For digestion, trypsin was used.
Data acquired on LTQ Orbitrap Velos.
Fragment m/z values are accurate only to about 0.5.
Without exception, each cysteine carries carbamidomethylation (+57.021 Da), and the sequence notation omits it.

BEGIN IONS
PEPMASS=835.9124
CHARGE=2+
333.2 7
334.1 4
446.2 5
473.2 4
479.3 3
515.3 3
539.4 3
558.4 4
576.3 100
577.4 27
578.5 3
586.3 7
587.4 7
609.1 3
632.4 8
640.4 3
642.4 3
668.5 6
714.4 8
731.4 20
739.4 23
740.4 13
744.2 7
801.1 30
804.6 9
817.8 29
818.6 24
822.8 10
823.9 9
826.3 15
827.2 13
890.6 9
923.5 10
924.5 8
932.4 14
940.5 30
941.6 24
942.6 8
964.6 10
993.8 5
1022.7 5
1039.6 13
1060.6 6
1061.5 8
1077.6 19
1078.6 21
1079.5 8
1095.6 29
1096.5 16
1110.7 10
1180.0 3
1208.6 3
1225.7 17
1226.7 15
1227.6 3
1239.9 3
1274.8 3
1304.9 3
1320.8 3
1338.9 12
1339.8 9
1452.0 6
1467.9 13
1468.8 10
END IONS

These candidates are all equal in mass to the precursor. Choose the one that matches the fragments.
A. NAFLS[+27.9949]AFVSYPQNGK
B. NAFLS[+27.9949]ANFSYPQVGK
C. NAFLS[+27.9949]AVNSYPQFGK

C. b and y ions that find a matching peak: 8 for A, 8 for B and 17 for C.

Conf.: 0.90
Peak labels: 479.3 [y4]; 576.3 [y5]; 739.4 [y6]; 826.3 [y7]; 940.5 [y8]; 1039.6 [y9]; 1110.7 [y10]; 1225.7 [y11]; 1338.9 [y12]; 446.2 [b4]; 632.4 [b6]; 731.4 [b7]; 932.4 [b9]; 1095.6 [b10]; 1467.9 [b13]; 558.4 [y5-H2O]; 923.5 [y8-NH3]; 1022.7 [y9-NH3]; 1208.6 [y11-NH3]; 714.4 [b7-NH3]; 1077.6 [b10-H2O]; 1078.6 [b10-NH3]; 577.4 [y5 isotope]; 740.4 [y6 isotope]; 1079.5 [b10-NH3 isotope]; 1096.5 [b10 isotope]; 1226.7 [y11 isotope]; 1339.8 [y12 isotope]; 1468.8 [b13 isotope]